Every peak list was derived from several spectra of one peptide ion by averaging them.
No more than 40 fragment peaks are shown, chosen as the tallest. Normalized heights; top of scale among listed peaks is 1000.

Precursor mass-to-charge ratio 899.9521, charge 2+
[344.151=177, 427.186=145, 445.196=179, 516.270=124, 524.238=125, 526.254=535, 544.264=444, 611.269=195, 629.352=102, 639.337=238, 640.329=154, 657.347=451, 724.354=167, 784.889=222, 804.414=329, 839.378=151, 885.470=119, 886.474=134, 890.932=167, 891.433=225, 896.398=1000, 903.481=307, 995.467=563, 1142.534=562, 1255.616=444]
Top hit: TGGQTVLFVGDLSYADR
Reliability: 99%
Intensity explained: 97%; Residues whose order the peaks leave open: T1-Q4, Y14-R17
Interpreted peaks:
[344.151=177 (b(4)), 427.186=145 (b(5)-H2O), 445.196=179 (b(5)), 516.270=124 (a(6)), 524.238=125 (y(4)), 526.254=535 (b(6)-H2O), 544.264=444 (b(6)), 611.269=195 (y(5)), 629.352=102 (a(7)), 639.337=238 (b(7)-H2O), 640.329=154 (b(7)-H2O isotope), 657.347=451 (b(7)), 724.354=167 (y(6)), 784.889=222 (unassigned), 804.414=329 (b(8)), 839.378=151 (y(7)), 885.470=119 (b(9)-H2O), 886.474=134 (b(9)-H2O isotope), 890.932=167 (precursor-H2O^2+), 891.433=225 (precursor-NH3^2+), 896.398=1000 (y(8)), 903.481=307 (b(9)), 995.467=563 (y(9)), 1142.534=562 (y(10)), 1255.616=444 (y(11))]

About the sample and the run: Species sampled: Zea mays. Method used for fragmentation: CID.